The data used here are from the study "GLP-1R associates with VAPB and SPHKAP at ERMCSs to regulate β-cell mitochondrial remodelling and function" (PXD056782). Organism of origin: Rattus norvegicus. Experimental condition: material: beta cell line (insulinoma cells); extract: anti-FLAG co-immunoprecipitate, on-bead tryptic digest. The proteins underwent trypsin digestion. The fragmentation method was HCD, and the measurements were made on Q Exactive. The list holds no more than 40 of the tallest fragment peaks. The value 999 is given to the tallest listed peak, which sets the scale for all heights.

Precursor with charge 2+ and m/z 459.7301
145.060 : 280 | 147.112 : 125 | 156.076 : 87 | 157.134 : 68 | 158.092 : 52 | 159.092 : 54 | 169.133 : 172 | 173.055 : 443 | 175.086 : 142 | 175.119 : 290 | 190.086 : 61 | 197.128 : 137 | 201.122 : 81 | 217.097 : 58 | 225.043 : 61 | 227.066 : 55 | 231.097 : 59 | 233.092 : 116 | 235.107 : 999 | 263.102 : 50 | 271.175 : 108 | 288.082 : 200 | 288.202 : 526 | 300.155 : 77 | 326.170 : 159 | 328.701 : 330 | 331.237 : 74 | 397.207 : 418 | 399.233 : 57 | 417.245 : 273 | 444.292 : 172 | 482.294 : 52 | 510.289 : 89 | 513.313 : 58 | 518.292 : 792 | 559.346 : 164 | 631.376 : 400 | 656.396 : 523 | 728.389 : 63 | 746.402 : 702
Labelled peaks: 145.060 is a1 | 158.092 is y1-NH3 | 173.055 is b1 | 175.119 is y1 | 231.097 is internal TE | 271.175 is y2-NH3 | 288.082 is b2 | 288.202 is y2 | 399.233 is y3-H2O | 417.245 is y3 | 518.292 is y4 | 631.376 is y5 | 728.389 is y6-H2O | 746.402 is y6
Proposed sequence: (carb)-EDLTEIR (prob. 0.90)
Elemental formula: C37H63N11O16
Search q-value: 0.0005
Observed mass: 917.446 Da
Order not shown by the fragments: none